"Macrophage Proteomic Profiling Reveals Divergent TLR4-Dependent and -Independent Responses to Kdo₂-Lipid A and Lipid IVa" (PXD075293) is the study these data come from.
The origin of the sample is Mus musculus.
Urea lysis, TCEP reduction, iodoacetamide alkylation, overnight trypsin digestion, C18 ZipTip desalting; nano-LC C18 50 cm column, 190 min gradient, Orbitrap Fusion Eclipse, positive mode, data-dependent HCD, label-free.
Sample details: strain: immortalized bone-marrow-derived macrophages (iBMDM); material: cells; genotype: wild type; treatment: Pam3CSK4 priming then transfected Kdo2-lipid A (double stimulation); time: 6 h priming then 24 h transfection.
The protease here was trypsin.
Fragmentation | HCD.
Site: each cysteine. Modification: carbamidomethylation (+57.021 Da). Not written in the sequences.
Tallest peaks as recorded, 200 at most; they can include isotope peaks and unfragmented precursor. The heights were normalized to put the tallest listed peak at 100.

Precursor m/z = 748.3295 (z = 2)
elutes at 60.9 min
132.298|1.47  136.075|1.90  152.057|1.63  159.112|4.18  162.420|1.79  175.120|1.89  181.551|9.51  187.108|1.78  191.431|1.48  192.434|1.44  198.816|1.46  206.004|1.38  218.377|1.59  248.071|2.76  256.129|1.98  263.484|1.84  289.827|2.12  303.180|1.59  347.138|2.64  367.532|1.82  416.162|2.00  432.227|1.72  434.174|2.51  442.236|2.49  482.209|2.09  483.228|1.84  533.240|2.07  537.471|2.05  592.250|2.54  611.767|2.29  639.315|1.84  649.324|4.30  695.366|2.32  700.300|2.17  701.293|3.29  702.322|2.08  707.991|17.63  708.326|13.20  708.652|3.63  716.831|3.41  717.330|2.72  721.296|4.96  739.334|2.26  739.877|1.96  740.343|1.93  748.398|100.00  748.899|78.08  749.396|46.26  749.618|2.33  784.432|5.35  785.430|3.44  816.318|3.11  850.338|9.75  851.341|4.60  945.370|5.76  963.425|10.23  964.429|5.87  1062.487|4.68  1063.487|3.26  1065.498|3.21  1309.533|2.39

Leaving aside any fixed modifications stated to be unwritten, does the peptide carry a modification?
No modification to report.

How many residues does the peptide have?
Peptide length = 12 residues.

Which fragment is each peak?
- 159.112: a2+
- 175.120: y1+
- 187.108: b2+
- 256.129: b3-H2O+
- 303.180: y2+
- 347.138: int. VSC
- 416.162: b4-H2O+
- 432.227: y3+
- 434.174: b4+
- 482.209: y7++
- 533.240: b5+
- 592.250: y4+
- 611.767: y9++
- 721.296: y5+
- 739.334: parent-H2O++
- 850.338: y6+
- 851.341: y6+ isotope
- 963.425: y7+
- 964.429: y7+ isotope
- 1062.487: y8+
- 1063.487: y8+ isotope
- 1309.533: y10+

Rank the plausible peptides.
SVSCVLEECEQR
Certainty: 0.99

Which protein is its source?
Protein mono-ADP-ribosyltransferase PARP14 (Parp14, Q2EMV9), residues 1321 to 1332.

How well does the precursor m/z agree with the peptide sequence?
The calculated value is m/z 748.3294, and the resulting error is +0.1 ppm.